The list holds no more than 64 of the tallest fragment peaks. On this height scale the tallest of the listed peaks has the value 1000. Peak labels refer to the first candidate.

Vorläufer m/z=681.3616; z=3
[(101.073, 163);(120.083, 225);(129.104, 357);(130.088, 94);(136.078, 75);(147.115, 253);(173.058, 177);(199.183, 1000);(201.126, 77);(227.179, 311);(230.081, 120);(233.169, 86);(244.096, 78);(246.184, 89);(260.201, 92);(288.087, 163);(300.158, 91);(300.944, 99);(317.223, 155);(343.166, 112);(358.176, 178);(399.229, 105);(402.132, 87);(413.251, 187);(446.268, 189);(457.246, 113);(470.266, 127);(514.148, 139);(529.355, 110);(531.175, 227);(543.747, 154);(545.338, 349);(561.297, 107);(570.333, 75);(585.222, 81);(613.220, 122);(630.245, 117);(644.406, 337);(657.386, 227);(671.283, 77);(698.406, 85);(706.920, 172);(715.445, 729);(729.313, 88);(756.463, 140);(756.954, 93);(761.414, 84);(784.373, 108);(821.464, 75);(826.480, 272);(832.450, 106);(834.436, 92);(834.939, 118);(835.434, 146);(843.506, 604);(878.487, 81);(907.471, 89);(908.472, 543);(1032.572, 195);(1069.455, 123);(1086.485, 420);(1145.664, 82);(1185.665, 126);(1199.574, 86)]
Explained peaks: 147.115: y1, 246.184: y2, 317.223: y3, 446.268: y4, 545.338: y5, 644.406: y6, 715.445: y7, 843.506: y8, 1185.665: y11, 657.386: y12(2+), 706.920: y13(2+), 173.058: b2, 288.087: b3, 402.132: b4, 531.175: b5, 630.245: b6, 729.313: b7, 1086.485: b10, 543.747: b10(2+), 1199.574: b11, 129.104: y1-18, 130.088: y1-17, 826.480: y8-17, 413.251: y8-18(2+), 514.148: b5-17, 613.220: b6-17, 1069.455: b10-17, 230.081: int DN, 244.096: int NE, 300.158: int VEA, 343.166: int NEV, 358.176: int KND, 399.229: int AVVE, 457.246: int VKND, 101.073: imm. Q
Leading candidate: DGDNEVVKNDIQAVVEAVK (confidence 0.99)
Molecular formula: C86H144N24O33
Error: +14.8 ppm
Intensity explained: 60%
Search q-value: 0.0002
Protein match: Deoxyribose-phosphate aldolase (deoC, A0A1D2K9D2)
Species: Brochothrix thermosphacta
Neutral mass: 2041.063 Da

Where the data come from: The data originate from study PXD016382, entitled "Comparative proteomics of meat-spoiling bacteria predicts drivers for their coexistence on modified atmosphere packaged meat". Proteins were digested with trypsin. The mass spectrometer used was Q Exactive HF-X, with HCD as the fragmentation method.